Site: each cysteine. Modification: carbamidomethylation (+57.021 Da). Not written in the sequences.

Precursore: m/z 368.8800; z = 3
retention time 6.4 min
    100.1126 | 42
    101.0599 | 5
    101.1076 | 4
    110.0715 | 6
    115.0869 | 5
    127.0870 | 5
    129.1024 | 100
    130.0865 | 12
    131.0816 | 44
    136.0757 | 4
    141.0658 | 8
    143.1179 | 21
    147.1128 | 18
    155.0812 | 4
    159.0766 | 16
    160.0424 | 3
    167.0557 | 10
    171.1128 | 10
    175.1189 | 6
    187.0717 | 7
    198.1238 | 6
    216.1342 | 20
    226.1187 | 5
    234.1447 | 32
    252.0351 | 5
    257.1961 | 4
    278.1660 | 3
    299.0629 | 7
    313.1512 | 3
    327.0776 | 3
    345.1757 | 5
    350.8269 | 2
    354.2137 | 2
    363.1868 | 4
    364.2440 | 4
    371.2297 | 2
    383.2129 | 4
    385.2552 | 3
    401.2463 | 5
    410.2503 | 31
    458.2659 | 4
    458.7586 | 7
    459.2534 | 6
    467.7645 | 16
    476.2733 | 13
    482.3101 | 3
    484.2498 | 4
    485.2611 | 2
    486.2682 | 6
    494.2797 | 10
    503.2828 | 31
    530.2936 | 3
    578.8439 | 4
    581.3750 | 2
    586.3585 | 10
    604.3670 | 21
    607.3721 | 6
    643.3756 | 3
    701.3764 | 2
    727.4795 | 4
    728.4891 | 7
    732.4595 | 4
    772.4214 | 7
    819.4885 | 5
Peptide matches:
- VADSKKLESK [confident, 99%]
Mods: none | Calculated mass: 1103.6186 Da | Backbone bonds with an ion: 9 of 9 | Source protein: 26S proteasome regulatory subunit 10B (PSMC6, P62333) | Taxon: Homo sapiens | Observed mass: 1103.618 Da | Residues whose order the peaks leave open: none
Fragment annotation:
ion	m/z
y1-H2O+	129.1024
y2+	234.1447
y7++	410.2503
y9++	503.2828
a2+	143.1179
y5+	604.3670
y2-H2O+	216.1342
y1+	147.1128
int AD-CO	159.0766
y8++	467.7645
y4+	476.2733
y1-NH3+	130.0865
y5-H2O+	586.3585
y9-H2O++	494.2797
b2+	171.1128
int AD	187.0717
y8-H2O++	458.7586
int DSKK	459.2534
y7+	819.4885
y7-H2O++	401.2463
y3-H2O+	345.1757
y3+	363.1868
y6+	732.4595
y4-H2O+	458.2659
imm. K	101.1076
int KK	257.1961
int KLE	371.2297

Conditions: Sample origin: Homo sapiens. Experimental condition: material: ejaculated spermatozoa. Digestion enzyme: trypsin. The fragments were produced by HCD.